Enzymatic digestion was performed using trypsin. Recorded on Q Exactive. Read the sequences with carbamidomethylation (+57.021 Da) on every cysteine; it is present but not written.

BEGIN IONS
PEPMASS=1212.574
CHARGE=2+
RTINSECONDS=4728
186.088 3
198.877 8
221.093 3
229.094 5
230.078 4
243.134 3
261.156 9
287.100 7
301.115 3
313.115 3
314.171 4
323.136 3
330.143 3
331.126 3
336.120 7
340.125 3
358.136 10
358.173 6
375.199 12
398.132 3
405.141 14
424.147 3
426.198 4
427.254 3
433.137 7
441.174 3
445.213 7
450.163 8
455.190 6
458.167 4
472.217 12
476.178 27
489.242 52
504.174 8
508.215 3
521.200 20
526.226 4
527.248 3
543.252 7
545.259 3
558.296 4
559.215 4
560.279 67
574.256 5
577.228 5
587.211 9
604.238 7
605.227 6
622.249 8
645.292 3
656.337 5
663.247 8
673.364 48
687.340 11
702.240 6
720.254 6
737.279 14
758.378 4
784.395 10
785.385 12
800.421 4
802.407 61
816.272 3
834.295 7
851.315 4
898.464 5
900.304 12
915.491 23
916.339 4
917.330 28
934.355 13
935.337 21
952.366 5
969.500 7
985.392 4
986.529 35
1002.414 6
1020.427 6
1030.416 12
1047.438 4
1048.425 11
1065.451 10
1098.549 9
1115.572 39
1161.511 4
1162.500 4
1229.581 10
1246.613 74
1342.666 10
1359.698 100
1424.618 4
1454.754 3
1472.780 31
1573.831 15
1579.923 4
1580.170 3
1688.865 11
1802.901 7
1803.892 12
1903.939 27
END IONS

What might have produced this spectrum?
YGDNATDNTIIMEAIELANNNK
Confidence: almost certain

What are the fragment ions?
261.156	y2
375.199	y3
489.242	y4
560.279	y5
673.364	y6
802.407	y7
915.491	y8
986.529	y9
1115.572	y10
1246.613	y11
1359.698	y12
1472.780	y13
1573.831	y14
1802.901	y16
1903.939	y17
221.093	b2
336.120	b3
450.163	b4
521.200	b5
622.249	b6
737.279	b7
851.315	b8
952.366	b9
1065.451	b10
358.173	y3-NH3
472.217	y4-NH3
543.252	y5-NH3
656.337	y6-NH3
784.395	y7-H2O
785.385	y7-NH3
898.464	y8-NH3
969.500	y9-NH3
1098.549	y10-NH3
1229.581	y11-NH3
1342.666	y12-NH3
433.137	b4-NH3
504.174	b5-NH3
604.238	b6-H2O
605.227	b6-NH3
720.254	b7-NH3
834.295	b8-NH3
934.355	b9-H2O
935.337	b9-NH3
1047.438	b10-H2O
1048.425	b10-NH3
1161.511	b11-NH3
186.088	int. NA
229.094	int. NN
230.078	int. DN
243.134	int. IE
287.100	int. GDN
301.115	int. DNA
313.115	int. TDN-H2O
314.171	int. EAI
331.126	int. TDN
358.136	int. GDNA
427.254	int. AIEL
445.213	int. IMEA
1803.892	y16 iso1

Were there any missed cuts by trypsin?
Missed sites: 0.

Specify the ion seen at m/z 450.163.
m/z 450.163 = b4; the first 4 residues (YGDN), charge 1+.